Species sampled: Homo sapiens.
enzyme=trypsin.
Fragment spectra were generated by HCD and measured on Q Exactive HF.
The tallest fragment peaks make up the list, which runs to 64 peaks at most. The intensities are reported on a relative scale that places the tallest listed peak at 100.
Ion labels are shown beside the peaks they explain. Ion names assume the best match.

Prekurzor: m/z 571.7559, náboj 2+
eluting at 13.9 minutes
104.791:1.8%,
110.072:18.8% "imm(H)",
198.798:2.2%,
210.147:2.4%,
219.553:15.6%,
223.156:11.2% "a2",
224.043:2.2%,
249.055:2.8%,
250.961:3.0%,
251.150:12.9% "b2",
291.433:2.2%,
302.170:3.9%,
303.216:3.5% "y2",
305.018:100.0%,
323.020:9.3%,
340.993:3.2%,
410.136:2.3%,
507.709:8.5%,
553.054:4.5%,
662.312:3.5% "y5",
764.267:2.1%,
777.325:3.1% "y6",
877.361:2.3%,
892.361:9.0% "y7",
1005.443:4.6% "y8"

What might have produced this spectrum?
HLDDDEDRK, 99%

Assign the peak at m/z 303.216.
m/z 303.216, ion y2, the last 2 residues (RK), charge 1+.

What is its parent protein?
Protein CASC3 (CASC3, O15234), residues 169 to 177.

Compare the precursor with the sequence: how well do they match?
The calculated m/z equals 571.7573; accordingly, the error equals -2.4 ppm.